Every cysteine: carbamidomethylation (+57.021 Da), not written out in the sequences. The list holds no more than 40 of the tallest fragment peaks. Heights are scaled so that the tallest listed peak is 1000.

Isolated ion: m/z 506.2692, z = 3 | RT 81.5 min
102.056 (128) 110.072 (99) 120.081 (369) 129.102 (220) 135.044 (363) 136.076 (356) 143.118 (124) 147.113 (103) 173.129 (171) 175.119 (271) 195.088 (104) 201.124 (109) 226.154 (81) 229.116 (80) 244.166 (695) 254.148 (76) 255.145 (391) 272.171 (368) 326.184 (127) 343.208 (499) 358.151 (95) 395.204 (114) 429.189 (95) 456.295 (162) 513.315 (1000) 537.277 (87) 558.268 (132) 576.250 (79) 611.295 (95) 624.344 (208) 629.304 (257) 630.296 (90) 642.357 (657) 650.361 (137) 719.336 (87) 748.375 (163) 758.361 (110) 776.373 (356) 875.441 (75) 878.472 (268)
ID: SIGHYAFVEGIAPR
Assignment confidence: secure, 99%
Modified residues: none | Error: +1.6 ppm | Cleavages seen: 11 of 13 | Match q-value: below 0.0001 | From protein: Diaminopimelate epimerase (dapF, A0ABN0BAS2) | Position in protein: 83-96 | Taxon: Helicobacter cinaedi | Observed mass: 1515.786 Da | Order taken from the database: S1-I2, G3-H4
Identified fragments:
* 513.32 = y(5)
* 642.36 = y(6)
* 343.21 = y(3)
* 255.15 = y(2)-NH3
* 120.08 = Imm-F
* 272.17 = y(2)
* 776.37 = b(7)
* 136.08 = Imm-Y
* 175.12 = y(1)
* 629.30 = b(6)
* 624.34 = y(6)-H2O
* 173.13 = a(2)
* 748.38 = a(7)
* 456.30 = y(4)
* 558.27 = b(5)
* 102.06 = Imm-E
* 326.18 = y(3)-NH3
* 395.20 = b(4)
* 758.36 = b(7)-H2O
* 201.12 = b(2)
* 195.09 = int GH
* 110.07 = Imm-H
* 429.19 = int GHYA
* 358.15 = int GHY
* 611.30 = b(6)-H2O
* 229.12 = int VE
* 875.44 = b(8)

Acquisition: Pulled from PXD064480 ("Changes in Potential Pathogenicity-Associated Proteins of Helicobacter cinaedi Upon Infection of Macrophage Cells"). The sample analysed here came from Helicobacter cinaedi CCUG 18818 = ATCC BAA-847. Recorded for this sample: strain: ATCC BAA-847. Digest: trypsin. MS instrument: Q Exactive HF.